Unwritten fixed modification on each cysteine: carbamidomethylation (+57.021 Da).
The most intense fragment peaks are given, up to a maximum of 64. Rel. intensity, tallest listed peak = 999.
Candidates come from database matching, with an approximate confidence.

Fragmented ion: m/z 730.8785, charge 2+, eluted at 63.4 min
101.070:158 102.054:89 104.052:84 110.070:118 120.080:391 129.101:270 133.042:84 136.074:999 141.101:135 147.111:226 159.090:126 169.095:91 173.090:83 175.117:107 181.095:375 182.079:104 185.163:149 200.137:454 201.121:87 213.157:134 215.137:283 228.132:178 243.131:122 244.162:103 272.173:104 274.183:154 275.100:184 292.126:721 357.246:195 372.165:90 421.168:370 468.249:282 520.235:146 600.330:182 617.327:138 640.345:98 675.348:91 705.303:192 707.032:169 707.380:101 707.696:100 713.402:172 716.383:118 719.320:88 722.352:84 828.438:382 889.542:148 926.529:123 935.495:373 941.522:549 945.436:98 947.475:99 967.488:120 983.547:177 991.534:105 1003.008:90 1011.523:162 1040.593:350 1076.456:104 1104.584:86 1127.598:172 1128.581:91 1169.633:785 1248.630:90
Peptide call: YQEVIDLGGEPIK (confidence 0.99)
Backbone bonds with an ion: 7 of 12 | Measured neutral mass: 1459.742 Da | Cleavage: one end was not made by the enzyme | Order not shown by the fragments: Y1-Q2, D6-L7, G8-E10, P11-I12
Fragment assignments:
m/z 101.070: Imm-Q
m/z 102.054: Imm-E
m/z 129.101: y(1)-H2O
m/z 136.074: Imm-Y
m/z 147.111: y(1)
m/z 185.163: int VI-CO
m/z 213.157: int VI
m/z 228.132: int LGG
m/z 275.100: b(2)-NH3
m/z 292.126: b(2)
m/z 357.246: y(3)
m/z 421.168: b(3)
m/z 520.235: b(4)
m/z 600.330: y(6)
m/z 640.345: y(12)-H2O^2
m/z 828.438: y(8)
m/z 941.522: y(9)
m/z 1040.593: y(10)
m/z 1169.633: y(11)

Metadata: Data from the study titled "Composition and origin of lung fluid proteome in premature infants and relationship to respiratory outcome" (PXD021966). Biological source: Homo sapiens. Sample conditions: material: tracheal aspirate; clinical group: intubated premature infant with lung injury. Cleavage enzyme: trypsin. MS2 spectra: HCD, acquired on Q Exactive.